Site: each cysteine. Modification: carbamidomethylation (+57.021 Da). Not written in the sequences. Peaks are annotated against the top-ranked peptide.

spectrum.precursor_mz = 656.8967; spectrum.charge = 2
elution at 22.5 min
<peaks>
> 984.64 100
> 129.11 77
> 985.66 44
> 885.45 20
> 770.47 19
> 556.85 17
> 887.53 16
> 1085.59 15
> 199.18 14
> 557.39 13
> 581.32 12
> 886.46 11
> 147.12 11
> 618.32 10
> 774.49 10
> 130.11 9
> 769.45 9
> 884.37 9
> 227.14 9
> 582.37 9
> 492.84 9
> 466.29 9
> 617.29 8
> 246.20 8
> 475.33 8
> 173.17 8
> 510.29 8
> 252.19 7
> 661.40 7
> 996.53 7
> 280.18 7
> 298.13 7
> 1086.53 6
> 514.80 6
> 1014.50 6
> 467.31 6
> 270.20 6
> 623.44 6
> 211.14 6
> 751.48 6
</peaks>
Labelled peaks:
mz,ion
147.12,y(1)
475.33,y(4)
661.40,y(6)
774.49,y(7)
887.53,y(8)
984.64,y(9)
492.84,y(9)^2
556.85,y(10)^2
129.11,y(1)-H2O
173.17,a(2)
985.66,y(9)+i
Possible sequences: {"SLKPIIADIQSK": "near certain, 99%"}
Mods: none
Molecular formula: C59H105N15O18
Theoretical neutral mass: 1311.7762 Da
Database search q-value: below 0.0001
Source protein: Translation initiation factor 2 subunit alpha (Nmar_0077, A9A116)
Location: 233-244
Neutral mass: 1311.779 Da
Residues whose order the peaks leave open: S1-L2, A7-D8, I9-S11

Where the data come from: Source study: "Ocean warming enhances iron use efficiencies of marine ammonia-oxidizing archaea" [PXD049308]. The sample originates from Nitrosopumilus maritimus SCM1. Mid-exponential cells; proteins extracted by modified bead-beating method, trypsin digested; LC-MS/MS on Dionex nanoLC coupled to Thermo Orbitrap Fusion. Experimental condition: strain: SCM1; material: whole cells; medium: trace metal clean medium with 1 mM ammonia. Proteolytic enzyme: trypsin. Spectrometer: Orbitrap Fusion. Fragment m/z values are accurate only to about 0.5.